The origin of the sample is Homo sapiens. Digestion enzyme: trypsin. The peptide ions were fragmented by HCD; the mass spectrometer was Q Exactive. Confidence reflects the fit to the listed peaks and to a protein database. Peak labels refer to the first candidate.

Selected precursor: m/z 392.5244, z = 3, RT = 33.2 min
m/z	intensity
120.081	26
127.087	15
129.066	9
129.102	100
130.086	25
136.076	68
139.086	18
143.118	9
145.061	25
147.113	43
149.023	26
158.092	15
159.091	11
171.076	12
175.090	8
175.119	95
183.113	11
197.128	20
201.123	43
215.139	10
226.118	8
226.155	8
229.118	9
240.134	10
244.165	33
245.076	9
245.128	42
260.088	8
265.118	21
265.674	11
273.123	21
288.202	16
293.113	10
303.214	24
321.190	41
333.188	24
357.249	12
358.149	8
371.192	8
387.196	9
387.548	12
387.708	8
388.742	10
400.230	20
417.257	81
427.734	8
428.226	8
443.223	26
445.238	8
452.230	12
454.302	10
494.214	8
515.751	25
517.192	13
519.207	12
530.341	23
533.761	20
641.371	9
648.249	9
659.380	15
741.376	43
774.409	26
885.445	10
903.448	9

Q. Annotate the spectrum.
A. 147.113 (y1 +K); 417.257 (y3 +RN); 530.341 (y4 +I); 265.674 (y4^2); 659.380 (y5 +E); 129.102 (y1-H2O); 130.086 (y1-NH3); 400.230 (y3-NH3); 641.371 (y5-H2O); 321.190 (y5-H2O^2)

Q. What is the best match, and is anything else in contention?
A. EEEEEIRNK
Reliability: 95%